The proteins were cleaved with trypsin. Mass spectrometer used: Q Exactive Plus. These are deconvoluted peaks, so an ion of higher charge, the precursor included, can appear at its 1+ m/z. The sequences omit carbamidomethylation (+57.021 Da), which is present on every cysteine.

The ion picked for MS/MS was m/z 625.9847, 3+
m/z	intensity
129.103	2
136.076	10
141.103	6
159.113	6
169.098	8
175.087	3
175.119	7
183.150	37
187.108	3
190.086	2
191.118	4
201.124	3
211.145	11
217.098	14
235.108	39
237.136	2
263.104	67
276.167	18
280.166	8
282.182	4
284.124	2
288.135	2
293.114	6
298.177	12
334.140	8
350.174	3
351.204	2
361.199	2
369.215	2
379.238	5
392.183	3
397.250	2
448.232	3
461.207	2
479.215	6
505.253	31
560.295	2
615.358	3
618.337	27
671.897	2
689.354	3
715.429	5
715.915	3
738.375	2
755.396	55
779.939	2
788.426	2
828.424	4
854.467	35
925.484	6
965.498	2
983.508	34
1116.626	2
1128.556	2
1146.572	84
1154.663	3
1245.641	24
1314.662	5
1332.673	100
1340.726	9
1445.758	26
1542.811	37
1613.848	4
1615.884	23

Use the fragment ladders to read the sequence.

The 3+ precursor ion, m/z 625.9847, has neutral mass 1874.932 Da.

The y ions, taken from the C-terminus, build up from water plus a proton (19.018):
y1 175.119: +156.101 = R
y2 361.199: +186.080 = W
y3 448.232: +87.033 = S
y4 505.253: +57.021 = G
y5 618.337: +113.084 = L/I
y6 755.396: +137.059 = H
y7 854.467: +99.071 = V
y8 983.508: +129.041 = E
y9 1146.572: +163.064 = Y
y10 1245.641: +99.069 = V
y11 1332.673: +87.032 = S
y12 1445.758: +113.085 = L/I
y13 1542.811: +97.053 = P
y14 1613.848: +71.037 = A
Going from the last y ion to the whole peptide (MH+): 262.09 = a gap consistent with D + F, or M + M

b ladder as read from the N-terminus, with a proton (1.007) as the base:
b2 263.104: +262.097 = a gap consistent with D + F, or M + M
b3 334.140: +71.036 = A

Putting the steps together: <262.097>APLSVYEVHLGSWR. This is not a full sequence. Read L as L or I.

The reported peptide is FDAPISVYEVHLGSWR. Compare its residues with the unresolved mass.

262.097: FD, 262.095 by calculation
The peptide's calculated mass is 1874.932 Da.

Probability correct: 0.99
Peak labels: 136.076 (imm Y) | 141.103 (internal-AP-CO) | 159.113 (internal-SV-CO) | 169.098 (internal-AP) | 175.119 (y1) | 183.150 (internal-PI-CO) | 187.108 (internal-SV) | 201.124 (internal-IS) | 211.145 (internal-PI) | 235.108 (a2) | 237.136 (internal-VH) | 263.104 (b2) | 280.166 (internal-PIS-H2O) | 282.182 (internal-API) | 284.124 (internal-DAP) | 293.114 (internal-YE) | 298.177 (internal-PIS) | 334.140 (b3) | 350.174 (internal-SVY) | 361.199 (y2) | 369.215 (internal-APIS) | 392.183 (internal-VYE) | 397.250 (internal-PISV) | 448.232 (y3) | 479.215 (internal-SVYE) | 505.253 (y4) | 618.337 (y5) | 689.354 (internal-PISVYE) | 738.375 (y6-NH3) | 755.396 (y6) | 854.467 (y7) | 965.498 (y8-H2O) | 983.508 (y8) | 1128.556 (y9-H2O) | 1146.572 (y9) | 1245.641 (y10) | 1314.662 (y11-H2O) | 1332.673 (y11) | 1445.758 (y12) | 1542.811 (y13) | 1613.848 (y14)